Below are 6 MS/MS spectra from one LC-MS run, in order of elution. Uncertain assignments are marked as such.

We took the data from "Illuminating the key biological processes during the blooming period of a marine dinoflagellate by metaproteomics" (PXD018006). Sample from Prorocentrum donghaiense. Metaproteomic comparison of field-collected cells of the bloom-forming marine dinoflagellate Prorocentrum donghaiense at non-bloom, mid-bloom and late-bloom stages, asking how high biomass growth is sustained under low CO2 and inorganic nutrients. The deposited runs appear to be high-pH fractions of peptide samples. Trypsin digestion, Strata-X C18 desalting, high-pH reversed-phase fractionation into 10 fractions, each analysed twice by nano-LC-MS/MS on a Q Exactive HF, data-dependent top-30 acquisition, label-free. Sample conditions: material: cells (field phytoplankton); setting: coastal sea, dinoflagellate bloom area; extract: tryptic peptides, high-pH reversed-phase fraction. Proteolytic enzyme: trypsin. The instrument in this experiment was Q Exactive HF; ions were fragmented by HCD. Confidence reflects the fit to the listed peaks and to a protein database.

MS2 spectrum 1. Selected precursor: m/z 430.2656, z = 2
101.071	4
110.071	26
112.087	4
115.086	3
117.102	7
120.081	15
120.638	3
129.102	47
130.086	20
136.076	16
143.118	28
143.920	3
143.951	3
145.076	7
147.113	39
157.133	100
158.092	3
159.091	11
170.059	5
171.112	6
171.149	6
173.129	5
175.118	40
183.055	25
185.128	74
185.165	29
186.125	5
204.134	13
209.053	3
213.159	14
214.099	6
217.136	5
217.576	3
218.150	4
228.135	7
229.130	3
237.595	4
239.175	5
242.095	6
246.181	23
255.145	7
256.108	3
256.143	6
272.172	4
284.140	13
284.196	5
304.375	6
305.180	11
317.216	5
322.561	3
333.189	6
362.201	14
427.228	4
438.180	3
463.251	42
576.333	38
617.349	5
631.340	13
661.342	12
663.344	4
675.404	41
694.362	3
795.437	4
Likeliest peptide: ALVITGTGK
Match confidence: 98%
Modifications: none
Error: -1.0 ppm
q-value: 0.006
Protein match: Enoyl-CoA hydratase/isomerase family protein (PCOR1329_LOCUS13205, A0ABN9QUC8)
Peak labels: 129.102 y1-H2O, 130.086 y1-NH3, 147.113 y1, 157.133 a2, 185.128 b2, 185.165 internal-LV-CO, 186.125 y2-H2O, 204.134 y2, 213.159 internal-LV, 284.196 b3, 305.180 y3, 362.201 y4, 463.251 y5, 576.333 y6, 675.404 y7

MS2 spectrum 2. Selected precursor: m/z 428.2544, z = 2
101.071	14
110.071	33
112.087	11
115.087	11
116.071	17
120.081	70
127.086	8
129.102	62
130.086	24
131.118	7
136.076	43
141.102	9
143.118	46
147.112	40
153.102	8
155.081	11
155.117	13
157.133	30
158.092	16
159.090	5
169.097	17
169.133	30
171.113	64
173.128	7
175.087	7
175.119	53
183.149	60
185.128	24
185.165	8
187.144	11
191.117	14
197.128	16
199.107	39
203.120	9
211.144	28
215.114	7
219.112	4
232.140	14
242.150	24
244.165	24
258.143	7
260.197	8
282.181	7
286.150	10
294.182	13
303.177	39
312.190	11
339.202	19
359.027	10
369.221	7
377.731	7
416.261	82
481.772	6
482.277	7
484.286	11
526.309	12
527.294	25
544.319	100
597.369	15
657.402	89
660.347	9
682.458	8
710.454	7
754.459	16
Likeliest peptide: TPLQIAGR
Match confidence: 99%
Modifications: none
Error: -3.7 ppm
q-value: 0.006
Protein match: Uncharacterized protein (PCOR1329_LOCUS8010, A0ABN9Q5J7)
Peak labels: 101.071 imm(Q), 112.087 imm(R-NH3), 157.133 internal-IA-CO, 158.092 y1-NH3, 171.113 a2, 175.119 y1, 183.149 internal-PL-CO, 185.128 internal-IA, 199.107 b2, 211.144 internal-PL, 215.114 y2-NH3, 232.140 y2, 242.150 internal-LQ, 286.150 y3-NH3, 294.182 b3-H2O, 303.177 y3, 312.190 b3, 339.202 internal-PLQ, 369.221 y7-NH3²⁺, 377.731 y7²⁺, 416.261 y4, 527.294 y5-NH3, 544.319 y5, 657.402 y6, 754.459 y7

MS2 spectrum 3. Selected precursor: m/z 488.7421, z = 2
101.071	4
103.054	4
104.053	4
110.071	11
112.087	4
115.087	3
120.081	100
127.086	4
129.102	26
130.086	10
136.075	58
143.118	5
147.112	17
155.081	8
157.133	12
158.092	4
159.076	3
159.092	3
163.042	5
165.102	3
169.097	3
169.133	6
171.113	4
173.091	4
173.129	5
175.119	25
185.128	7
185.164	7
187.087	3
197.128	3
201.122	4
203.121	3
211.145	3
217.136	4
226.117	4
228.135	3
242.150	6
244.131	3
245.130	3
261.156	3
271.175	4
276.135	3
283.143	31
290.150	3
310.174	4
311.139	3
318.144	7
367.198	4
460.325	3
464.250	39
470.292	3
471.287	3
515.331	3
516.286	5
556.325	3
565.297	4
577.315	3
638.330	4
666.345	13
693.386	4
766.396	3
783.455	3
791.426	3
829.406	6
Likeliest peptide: FYTTPGYK
Match confidence: 98%
Modifications: none
Error: -0.5 ppm
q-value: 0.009
Peak labels: 120.081 imm(F), 127.086 internal-PG-CO, 129.102 y1-H2O, 130.086 y1-NH3, 136.075 imm(Y), 147.112 y1, 155.081 internal-PG, 283.143 a2, 310.174 y2, 311.139 b2, 318.144 internal-PGY, 367.198 y3, 464.250 y4, 565.297 y5, 666.345 y6, 829.406 y7

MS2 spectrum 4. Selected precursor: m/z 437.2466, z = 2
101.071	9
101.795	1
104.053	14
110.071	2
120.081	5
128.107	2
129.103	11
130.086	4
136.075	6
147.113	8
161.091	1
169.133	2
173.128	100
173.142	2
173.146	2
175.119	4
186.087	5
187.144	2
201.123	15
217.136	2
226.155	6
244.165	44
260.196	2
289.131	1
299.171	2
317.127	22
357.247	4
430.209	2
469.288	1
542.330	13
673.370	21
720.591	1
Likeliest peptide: SLMGQLPK
Match confidence: 90%
Modifications: none
Error: -0.4 ppm
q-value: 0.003
Peak labels: 101.071 imm(Q), 104.053 imm(M), 129.103 y1-H2O, 130.086 y1-NH3, 147.113 y1, 173.128 a2, 186.087 internal-GQ, 201.123 b2, 226.155 y2-H2O, 244.165 y2, 299.171 internal-GQL, 317.127 internal-MGQ, 357.247 y3, 430.209 internal-LMGQ, 542.330 y5, 673.370 y6

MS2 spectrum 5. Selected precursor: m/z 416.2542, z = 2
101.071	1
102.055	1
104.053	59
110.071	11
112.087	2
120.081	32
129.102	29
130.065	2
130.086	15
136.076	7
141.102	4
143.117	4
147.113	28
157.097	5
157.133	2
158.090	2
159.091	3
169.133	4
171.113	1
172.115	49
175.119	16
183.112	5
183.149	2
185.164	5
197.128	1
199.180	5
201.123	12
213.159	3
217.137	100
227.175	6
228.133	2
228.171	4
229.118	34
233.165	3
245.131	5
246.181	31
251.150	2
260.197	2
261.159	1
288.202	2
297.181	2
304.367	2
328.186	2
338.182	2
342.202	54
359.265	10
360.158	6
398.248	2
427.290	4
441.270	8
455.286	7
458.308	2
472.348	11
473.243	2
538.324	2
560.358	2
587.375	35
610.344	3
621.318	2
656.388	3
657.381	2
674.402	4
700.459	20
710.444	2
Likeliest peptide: MIDLLVK
Match confidence: 90%
Modifications: none
Error: +0.3 ppm
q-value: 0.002
Peak labels: 104.053 imm(M), 129.102 y1-H2O, 130.086 y1-NH3, 147.113 y1, 185.164 internal-LV-CO, 199.180 internal-LL-CO, 201.123 internal-ID-CO, 213.159 internal-LV, 217.137 a2, 227.175 internal-LL, 228.171 y2-H2O, 229.118 internal-ID, 245.131 b2, 246.181 y2, 342.202 internal-IDL, 359.265 y3, 360.158 b3, 441.270 internal-DLLV, 455.286 internal-IDLL, 472.348 y4, 473.243 b4, 587.375 y5, 700.459 y6

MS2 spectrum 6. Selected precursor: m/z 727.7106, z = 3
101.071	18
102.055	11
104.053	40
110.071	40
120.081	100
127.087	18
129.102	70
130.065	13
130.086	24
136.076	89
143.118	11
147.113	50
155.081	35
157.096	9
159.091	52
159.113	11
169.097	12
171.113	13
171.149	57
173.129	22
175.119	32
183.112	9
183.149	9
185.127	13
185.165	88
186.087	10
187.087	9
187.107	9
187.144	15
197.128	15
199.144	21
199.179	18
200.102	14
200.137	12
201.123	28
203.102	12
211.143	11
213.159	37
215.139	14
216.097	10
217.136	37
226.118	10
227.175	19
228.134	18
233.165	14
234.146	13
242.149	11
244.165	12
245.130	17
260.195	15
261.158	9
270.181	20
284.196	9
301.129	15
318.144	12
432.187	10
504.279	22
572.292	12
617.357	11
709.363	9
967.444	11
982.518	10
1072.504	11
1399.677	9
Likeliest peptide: LLPGYSLEYYVEHIAAQSK
Match confidence: 70%
Peak labels: 101.071 imm(Q), 102.055 imm(E), 110.071 imm(H), 129.102 y1-H2O, 130.086 y1-NH3, 136.076 imm(Y), 147.113 y1, 199.179 a2, 227.175 b2, 234.146 y2, 318.144 internal-PGY, 504.279 y5, 617.357 y6, 982.518 y9